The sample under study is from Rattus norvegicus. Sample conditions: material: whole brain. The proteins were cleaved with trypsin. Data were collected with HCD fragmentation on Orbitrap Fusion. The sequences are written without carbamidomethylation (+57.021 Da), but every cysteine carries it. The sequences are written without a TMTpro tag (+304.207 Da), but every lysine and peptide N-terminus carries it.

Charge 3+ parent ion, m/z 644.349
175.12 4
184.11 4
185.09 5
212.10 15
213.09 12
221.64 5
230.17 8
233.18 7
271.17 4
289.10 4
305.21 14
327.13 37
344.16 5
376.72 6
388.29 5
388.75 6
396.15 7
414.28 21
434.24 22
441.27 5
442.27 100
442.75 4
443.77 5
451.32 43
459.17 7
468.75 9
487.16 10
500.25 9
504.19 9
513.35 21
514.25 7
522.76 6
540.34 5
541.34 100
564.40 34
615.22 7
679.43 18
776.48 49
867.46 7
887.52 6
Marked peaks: 184.11: int(PN-CO), 185.09: int(PD-CO), 212.10: int(PN), 213.09: int(PD), 221.64: b1^2+, 271.17: b2^2+, 289.10: int(CQ), 305.21: intact tag, 327.13: int(PND), 376.72: b4^2+, 388.75: y4^2+, 414.28: a1, 434.24: b5^2+, 442.27: b1, 443.77: y5-H2O^2+, 451.32: y1, 487.16: int(PNDC), 513.35: a2, 514.25: b6^2+, 541.34: b2, 564.40: y2, 615.22: int(PNDCQ), 679.43: y3, 776.48: y4, 867.46: b5, 887.52: y5-NH3
Rank 1: HVPNDCQPDLK - high
PTMs: only the fixed ones
Formula: C71[13C]14H137N19[15N]4O25S
Bond coverage: 9 of 10
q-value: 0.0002
Species: Rattus norvegicus
Measured neutral mass: 1930.025 Da
Residues whose order the peaks leave open: P3-N4